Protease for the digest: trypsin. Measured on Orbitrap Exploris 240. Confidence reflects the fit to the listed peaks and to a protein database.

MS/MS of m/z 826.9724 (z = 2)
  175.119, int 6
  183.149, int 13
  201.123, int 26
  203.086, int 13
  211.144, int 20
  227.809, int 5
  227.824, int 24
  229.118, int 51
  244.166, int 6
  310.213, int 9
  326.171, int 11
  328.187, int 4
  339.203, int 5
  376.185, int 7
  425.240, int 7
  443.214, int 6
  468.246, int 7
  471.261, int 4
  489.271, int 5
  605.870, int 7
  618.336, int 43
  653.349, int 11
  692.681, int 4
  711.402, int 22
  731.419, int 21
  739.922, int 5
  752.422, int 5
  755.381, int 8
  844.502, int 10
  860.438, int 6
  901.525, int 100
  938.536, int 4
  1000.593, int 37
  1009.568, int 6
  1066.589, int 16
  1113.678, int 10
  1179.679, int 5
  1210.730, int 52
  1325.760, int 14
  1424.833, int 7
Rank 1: VEVDPLVGLLPFQAR
Confidence in the match: almost certain, 99%
Molecular formula: C77H125N19O21
Monoisotopic mass: 1651.9297 Da
Precursor mass error: +0.3 ppm
Matched intensity: 75%
Backbone bonds with an ion: 10 of 14
Neutral mass: 1651.930 Da
Matched peaks: y1 = 175.119 | y5 = 618.336 | y6 = 731.419 | y7 = 844.502 | y8 = 901.525 | y9 = 1000.593 | y10 = 1113.678 | y11 = 1210.730 | y11^2+ = 605.870 | y12 = 1325.760 | y13 = 1424.833 | b2 = 229.118 | b3 = 328.187 | b4 = 443.214 | b6 = 653.349 | b7 = 752.422 | a2 = 201.123 | internal-PL-28 = 183.149 | internal-PL = 211.144 | internal-PLV = 310.213 | internal-DPL = 326.171 | internal-VDPL = 425.240